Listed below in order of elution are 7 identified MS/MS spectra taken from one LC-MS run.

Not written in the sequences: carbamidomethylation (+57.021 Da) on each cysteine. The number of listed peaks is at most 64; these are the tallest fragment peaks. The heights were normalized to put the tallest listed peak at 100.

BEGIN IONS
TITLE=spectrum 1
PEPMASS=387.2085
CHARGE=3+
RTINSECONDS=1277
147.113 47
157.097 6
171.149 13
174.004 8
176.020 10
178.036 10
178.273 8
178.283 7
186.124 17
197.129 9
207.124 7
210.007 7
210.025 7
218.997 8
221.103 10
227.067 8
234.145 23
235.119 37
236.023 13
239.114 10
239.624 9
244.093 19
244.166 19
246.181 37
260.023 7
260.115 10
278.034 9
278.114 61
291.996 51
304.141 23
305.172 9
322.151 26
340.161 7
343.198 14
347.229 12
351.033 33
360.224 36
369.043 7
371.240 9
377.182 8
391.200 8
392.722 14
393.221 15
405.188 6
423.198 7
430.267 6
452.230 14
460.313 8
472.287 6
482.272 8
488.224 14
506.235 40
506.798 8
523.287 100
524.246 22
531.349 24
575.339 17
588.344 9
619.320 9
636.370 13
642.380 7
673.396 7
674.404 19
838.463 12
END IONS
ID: SPHTTIYNVK, 0.99
Mods: none
Elemental formula: C52H82N14O16
Residues the ladder does not order: S1-H3
Peak annotations:
* 147.113 = y1
* 157.097 = a2
* 246.181 = y2
* 304.141 = b3-H2O
* 322.151 = b3
* 340.161 = internal-HTT
* 343.198 = y3-NH3
* 360.224 = y3
* 377.182 = internal-YNV
* 391.200 = internal-IYN
* 405.188 = b4-H2O
* 423.198 = b4
* 506.235 = b5-H2O
* 523.287 = y4
* 524.246 = b5
* 619.320 = b6-H2O
* 636.370 = y5
* 838.463 = y7

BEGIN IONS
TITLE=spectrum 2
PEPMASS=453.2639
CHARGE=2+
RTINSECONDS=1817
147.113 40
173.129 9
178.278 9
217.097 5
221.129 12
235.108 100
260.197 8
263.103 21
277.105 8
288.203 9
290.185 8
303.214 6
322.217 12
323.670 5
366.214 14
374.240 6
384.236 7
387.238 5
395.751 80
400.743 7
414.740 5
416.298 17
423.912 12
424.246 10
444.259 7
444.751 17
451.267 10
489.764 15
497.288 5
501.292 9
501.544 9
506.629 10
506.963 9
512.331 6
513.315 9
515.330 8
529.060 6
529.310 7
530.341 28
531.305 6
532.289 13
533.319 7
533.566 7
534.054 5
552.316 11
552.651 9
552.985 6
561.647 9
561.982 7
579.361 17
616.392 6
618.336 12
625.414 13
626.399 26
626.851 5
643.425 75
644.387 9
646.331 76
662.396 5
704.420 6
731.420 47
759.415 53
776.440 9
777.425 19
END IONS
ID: DFLRNLK, 0.99
Mods: none
Elemental formula: C41H68N12O11
Residues the ladder does not order: none
Peak annotations:
* 147.113 = y1
* 235.108 = a2
* 260.197 = y2
* 263.103 = b2
* 322.217 = y5 2+
* 323.670 = b5 2+
* 374.240 = y3
* 384.236 = internal-LRN
* 387.238 = y6-NH3 2+
* 395.751 = y6 2+
* 444.259 = p-H2O 2+
* 444.751 = p-NH3 2+
* 512.331 = y4-H2O
* 513.315 = y4-NH3
* 530.341 = y4
* 531.305 = internal-FLRN
* 532.289 = b4
* 618.336 = a5
* 626.399 = y5-NH3
* 643.425 = y5
* 646.331 = b5
* 731.420 = a6
* 759.415 = b6

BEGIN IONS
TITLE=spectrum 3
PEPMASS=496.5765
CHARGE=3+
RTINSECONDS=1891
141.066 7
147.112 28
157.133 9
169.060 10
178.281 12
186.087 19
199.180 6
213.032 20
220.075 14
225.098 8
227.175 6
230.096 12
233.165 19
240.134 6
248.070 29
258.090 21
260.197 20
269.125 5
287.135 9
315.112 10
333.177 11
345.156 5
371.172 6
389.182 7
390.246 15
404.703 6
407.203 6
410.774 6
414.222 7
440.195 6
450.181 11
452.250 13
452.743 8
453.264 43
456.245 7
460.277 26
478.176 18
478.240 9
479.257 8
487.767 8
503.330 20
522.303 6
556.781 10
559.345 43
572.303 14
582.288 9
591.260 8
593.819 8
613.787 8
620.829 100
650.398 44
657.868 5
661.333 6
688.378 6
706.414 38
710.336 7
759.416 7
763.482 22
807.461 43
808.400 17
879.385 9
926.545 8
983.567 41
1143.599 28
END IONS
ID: SCPCGYIFISRK, 0.99
Mods: only the fixed ones
Elemental formula: C65H102N18O18S2
Residues the ladder does not order: S1-C2, S10-R11
Peak annotations:
* 147.112 = y1
* 220.075 = a2
* 248.070 = b2
* 315.112 = internal-PCG
* 390.246 = y3
* 414.222 = y10 3+
* 478.176 = internal-PCGY
* 503.330 = y4
* 572.303 = y9 2+
* 591.260 = internal-PCGYI
* 620.829 = y10 2+
* 650.398 = y5
* 763.482 = y6
* 926.545 = y7
* 983.567 = y8
* 1143.599 = y9
Further peaks fit a co-eluting peptide: ANTFVAELK/2 at m/z 496.77, with b2 186.087, y2 260.197, b3 287.135, y4 460.277, y5 559.345, y6 706.414, y7 807.461

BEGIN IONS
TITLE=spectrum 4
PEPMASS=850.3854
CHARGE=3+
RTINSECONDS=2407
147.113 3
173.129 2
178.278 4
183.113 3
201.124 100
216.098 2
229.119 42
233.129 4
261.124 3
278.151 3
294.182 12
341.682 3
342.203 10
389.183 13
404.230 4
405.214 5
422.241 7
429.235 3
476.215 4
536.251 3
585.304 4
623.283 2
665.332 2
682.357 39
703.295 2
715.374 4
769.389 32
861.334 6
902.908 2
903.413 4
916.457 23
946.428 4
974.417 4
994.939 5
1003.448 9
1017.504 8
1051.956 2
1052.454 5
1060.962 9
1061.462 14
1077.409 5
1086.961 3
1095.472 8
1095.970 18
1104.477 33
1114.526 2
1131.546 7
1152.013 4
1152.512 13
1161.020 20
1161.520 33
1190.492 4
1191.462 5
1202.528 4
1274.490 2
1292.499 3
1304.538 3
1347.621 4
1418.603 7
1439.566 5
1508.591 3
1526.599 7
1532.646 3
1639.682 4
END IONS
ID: DILSDNSGREDSENTFSPYQFK, 0.99
Mods: none
Elemental formula: C109H161N29O42
Residues the ladder does not order: D1-I2, G8-D11, S12-E13
Peak annotations:
* 147.113 = y1
* 201.124 = a2
* 216.098 = internal-NT
* 229.119 = b2
* 233.129 = internal-PY-CO
* 261.124 = internal-PY
* 294.182 = y2
* 341.682 = y5 2+
* 342.203 = b3
* 389.183 = internal-PYQ
* 404.230 = y3-H2O
* 405.214 = y3-NH3
* 422.241 = y3
* 429.235 = b4
* 476.215 = internal-SPYQ
* 536.251 = internal-PYQF
* 585.304 = y4
* 665.332 = y5-NH3
* 682.357 = y5
* 769.389 = y6
* 902.908 = y15 2+
* 903.413 = y15 2+ M+1
* 916.457 = y7
* 946.428 = y16 2+
* 974.417 = b18-NH3 2+
* 994.939 = y17-NH3 2+
* 1003.448 = y17 2+
* 1017.504 = y8
* 1051.956 = y18-H2O 2+
* 1052.454 = y18-NH3 2+
* 1060.962 = y18 2+
* 1061.462 = y18 2+ M+1
* 1095.472 = y19-H2O 2+
* 1095.970 = y19-NH3 2+
* 1104.477 = y19 2+
* 1114.526 = y9-NH3
* 1131.546 = y9
* 1152.013 = y20-H2O 2+
* 1152.512 = y20-NH3 2+
* 1161.020 = y20 2+
* 1161.520 = y20 2+ M+1
* 1202.528 = b11
* 1347.621 = y11
* 1418.603 = b13
* 1532.646 = b14

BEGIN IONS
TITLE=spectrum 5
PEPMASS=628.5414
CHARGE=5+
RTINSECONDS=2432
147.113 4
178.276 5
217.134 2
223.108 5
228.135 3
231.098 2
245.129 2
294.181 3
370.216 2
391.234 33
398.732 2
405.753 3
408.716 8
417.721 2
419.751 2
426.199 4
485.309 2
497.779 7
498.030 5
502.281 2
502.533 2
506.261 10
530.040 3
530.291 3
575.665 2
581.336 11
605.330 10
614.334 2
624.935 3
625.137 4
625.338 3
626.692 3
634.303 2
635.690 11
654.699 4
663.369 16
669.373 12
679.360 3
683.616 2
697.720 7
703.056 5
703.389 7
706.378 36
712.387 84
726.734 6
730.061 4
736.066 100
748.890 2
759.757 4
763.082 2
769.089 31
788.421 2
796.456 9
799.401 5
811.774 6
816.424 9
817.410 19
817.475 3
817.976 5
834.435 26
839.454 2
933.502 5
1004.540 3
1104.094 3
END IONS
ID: RVALHQGRPREIINTYTEAVQTVDPFK, 0.90
Mods: none
Elemental formula: C139H224N42O41
Residues the ladder does not order: R1-T15
Peak annotations:
* 147.113 = y1
* 217.134 = internal-PF-CO
* 228.135 = internal-IN
* 231.098 = internal-TE
* 245.129 = internal-PF
* 294.181 = y2
* 391.234 = y3
* 408.716 = y7-H2O 2+
* 417.721 = y7 2+
* 506.261 = y4
* 581.336 = b15 3+
* 605.330 = y5
* 624.935 = p-H2O 5+
* 625.137 = p-NH3 5+
* 625.338 = p-NH3 5+ M+1
* 635.690 = b16 3+
* 669.373 = b17 3+
* 706.378 = y6
* 712.387 = b18 3+
* 736.066 = b19 3+
* 769.089 = b20 3+
* 811.774 = b21 3+
* 816.424 = y7-H2O
* 817.410 = y7-NH3
* 834.435 = y7
* 933.502 = y8
* 1004.540 = y9

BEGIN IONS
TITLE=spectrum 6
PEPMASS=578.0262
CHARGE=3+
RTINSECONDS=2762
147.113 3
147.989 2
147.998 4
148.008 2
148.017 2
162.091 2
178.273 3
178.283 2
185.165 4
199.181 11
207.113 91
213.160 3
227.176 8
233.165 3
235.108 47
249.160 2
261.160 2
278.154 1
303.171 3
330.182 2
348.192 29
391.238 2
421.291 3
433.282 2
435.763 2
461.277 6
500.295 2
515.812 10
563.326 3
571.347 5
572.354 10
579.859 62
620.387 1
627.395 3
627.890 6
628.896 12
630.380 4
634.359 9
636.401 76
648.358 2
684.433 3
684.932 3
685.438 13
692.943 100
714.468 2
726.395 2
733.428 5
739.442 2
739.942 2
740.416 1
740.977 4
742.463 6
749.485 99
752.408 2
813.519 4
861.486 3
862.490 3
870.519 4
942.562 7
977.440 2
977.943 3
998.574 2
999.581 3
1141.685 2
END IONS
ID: SFLILPFQRITRLK, 0.90
Mods: none
Elemental formula: C83H138N22O18
Residues the ladder does not order: S1-F2, P6-L13
Peak annotations:
* 147.113 = y1
* 199.181 = internal-LI-CO
* 207.113 = a2
* 227.176 = internal-LI
* 233.165 = internal-FL-CO
* 235.108 = b2
* 261.160 = internal-FL
* 330.182 = b3-H2O
* 348.192 = b3
* 433.282 = a4
* 461.277 = b4
* 571.347 = y9-NH3 2+
* 572.354 = p-NH3 3+
* 579.859 = y9 2+
* 627.395 = y10-H2O 2+
* 627.890 = y10-NH3 2+
* 636.401 = y10 2+
* 684.433 = y11-NH3 2+
* 684.932 = y11-NH3 2+ M+1
* 692.943 = y11 2+
* 740.977 = y12-NH3 2+
* 749.485 = y12 2+
* 1141.685 = y9-NH3

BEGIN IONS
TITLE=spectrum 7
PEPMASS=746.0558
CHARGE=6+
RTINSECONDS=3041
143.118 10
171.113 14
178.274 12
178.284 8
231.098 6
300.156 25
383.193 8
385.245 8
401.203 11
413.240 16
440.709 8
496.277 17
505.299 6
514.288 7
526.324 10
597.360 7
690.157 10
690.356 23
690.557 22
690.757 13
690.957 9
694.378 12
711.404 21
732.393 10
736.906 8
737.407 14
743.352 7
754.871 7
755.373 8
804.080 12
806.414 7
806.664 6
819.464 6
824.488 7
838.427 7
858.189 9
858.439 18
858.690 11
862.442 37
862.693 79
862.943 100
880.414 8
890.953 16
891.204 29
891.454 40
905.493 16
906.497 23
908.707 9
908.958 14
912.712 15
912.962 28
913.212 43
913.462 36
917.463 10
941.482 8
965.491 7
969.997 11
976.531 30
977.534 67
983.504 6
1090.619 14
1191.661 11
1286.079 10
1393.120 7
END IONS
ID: LGEILANLSNPQLRSQAEQCGTLIRSIPTMLSVHAEQMHK, 0.90
Mods: only the fixed ones
Elemental formula: C190H320N58O60S3
Residues the ladder does not order: L1-G2, S9-I27, P28-V33, A35-K40
Peak annotations:
* 143.118 = a2
* 171.113 = b2
* 300.156 = b3
* 385.245 = a4
* 413.240 = b4
* 440.709 = y7 2+
* 526.324 = b5
* 597.360 = b6
* 694.378 = b7-NH3
* 711.404 = b7
* 743.352 = y6
* 754.871 = y13 2+
* 755.373 = y13 2+ M+1
* 824.488 = b8
* 880.414 = y7
Further peaks fit a co-eluting peptide: GLETIASDVVSLASK/2 at m/z 745.41, with b4 401.203, y5 505.299, b5 514.288, y9 905.493, y10 976.531

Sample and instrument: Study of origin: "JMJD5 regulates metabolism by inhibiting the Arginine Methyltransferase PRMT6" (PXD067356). Species listed for the study: Homo sapiens and Mus musculus. The sample: genotype: JMJD5 wild type. The peptides come from proteins digested with trypsin. Setup: Orbitrap Fusion Lumos, HCD.